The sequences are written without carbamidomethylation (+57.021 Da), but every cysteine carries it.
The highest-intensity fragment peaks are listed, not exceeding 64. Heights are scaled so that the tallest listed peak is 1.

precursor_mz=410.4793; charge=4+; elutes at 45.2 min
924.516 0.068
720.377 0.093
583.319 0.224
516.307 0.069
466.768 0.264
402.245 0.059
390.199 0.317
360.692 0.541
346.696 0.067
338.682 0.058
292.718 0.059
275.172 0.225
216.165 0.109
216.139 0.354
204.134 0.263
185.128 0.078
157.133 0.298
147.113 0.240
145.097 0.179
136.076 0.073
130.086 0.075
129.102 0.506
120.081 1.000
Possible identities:
* RVEPTHVLVAFDAGK, 0.99
Formula: C74H119N21O21 | Calculated monoisotopic mass: 1637.8889 Da | Mass error: -0.5 ppm | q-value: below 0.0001 | Protein: DNA polymerase I (polA, A0AAX1K1A8) | Protein's organism: Streptococcus mutans | Residues the ladder does not order: R1-T5, V7-L8, A10-F11
Peaks accounted for: 120.081 b2-NH3++, 129.102 y1-H2O, 130.086 y1-NH3, 147.113 y1, 204.134 y2, 275.172 y3, 360.692 b6++, 390.199 y4, 466.768 b8++, 516.307 b9++, 583.319 b5, 720.377 b6

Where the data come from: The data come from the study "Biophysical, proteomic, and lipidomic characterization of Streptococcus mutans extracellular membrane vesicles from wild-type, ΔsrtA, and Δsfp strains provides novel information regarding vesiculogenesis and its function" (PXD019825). Organism(s): Streptococcus mutans serotype C. Sample conditions: material: cytoplasmic membrane; medium: Terleckyj defined medium; genotype: srtA deletion. Protein digestion was performed with trypsin. The instrument used was Q Exactive HF.